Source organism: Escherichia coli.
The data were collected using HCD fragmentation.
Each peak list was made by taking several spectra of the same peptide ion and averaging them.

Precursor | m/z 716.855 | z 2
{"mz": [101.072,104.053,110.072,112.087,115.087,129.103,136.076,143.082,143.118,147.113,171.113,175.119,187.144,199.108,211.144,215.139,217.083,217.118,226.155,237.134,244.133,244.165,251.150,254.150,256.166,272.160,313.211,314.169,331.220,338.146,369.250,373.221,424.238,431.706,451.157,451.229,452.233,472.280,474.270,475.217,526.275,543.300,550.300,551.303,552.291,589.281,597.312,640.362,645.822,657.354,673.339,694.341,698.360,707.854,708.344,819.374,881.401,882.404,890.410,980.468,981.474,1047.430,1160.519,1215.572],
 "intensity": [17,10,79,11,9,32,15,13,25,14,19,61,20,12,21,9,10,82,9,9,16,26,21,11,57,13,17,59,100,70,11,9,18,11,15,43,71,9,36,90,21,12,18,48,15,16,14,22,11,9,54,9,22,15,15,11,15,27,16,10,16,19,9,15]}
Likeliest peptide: AALIDC[Cysteinyl]LAPDRR, probability 0.99
Calculated mass: 1431.6963 Da | Share of listed intensity explained: 33% | From protein: Outer membrane protein A (ompA, P0A910) | Taxon: Escherichia coli
Explained peaks: 175.12: y1+ | 331.22: y2+ | 543.30: y4+ | 475.22: y7++ | 589.28: y9++ | 645.82: y10++ | 143.08: b2+ | 256.17: b3+ | 369.25: b4+ | 819.37: b7+ | 890.41: b8+ | 313.21: y2-H2O+ | 526.28: y4-NH3+ | 597.31: y5-NH3+ | 1047.43: y8-NH3+ | 1160.52: y9-NH3+ | 115.09: a2+ | 707.85: precursor-H2O++ | 708.34: precursor-NH3++ | 112.09: Imm-R-NH3